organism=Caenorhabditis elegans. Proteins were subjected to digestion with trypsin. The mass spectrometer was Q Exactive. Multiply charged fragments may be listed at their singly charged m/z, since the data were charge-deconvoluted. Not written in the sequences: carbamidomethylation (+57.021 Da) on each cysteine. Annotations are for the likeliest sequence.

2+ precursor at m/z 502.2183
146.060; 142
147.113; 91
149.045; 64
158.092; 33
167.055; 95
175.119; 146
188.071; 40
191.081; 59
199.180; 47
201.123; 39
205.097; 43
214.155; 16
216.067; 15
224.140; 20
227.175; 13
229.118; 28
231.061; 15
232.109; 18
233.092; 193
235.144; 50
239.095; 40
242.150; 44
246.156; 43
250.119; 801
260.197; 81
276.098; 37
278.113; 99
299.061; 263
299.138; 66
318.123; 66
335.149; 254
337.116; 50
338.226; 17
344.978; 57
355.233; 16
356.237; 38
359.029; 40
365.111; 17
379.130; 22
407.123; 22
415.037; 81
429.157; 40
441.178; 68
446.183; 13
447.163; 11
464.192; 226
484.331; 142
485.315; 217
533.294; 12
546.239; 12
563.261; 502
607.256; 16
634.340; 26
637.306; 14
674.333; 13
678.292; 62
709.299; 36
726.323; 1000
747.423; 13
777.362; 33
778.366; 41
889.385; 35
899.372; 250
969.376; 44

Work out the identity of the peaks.
175.12 y1 | 335.15 y2 | 464.19 y3 | 563.26 y4 | 726.32 y5 | 889.39 y6 | 278.11 b2 | 441.18 b3 | 158.09 y1-NH3 | 318.12 y2-NH3 | 446.18 y3-H2O | 447.16 y3-NH3 | 709.30 y5-NH3 | 250.12 a2 | 201.12 int(VE-CO) | 229.12 int(VE)

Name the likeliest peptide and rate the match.
NYYVECR [99%]

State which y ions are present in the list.
y1, y2, y3, y4, y5 and y6.

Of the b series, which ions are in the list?
b2 and b3.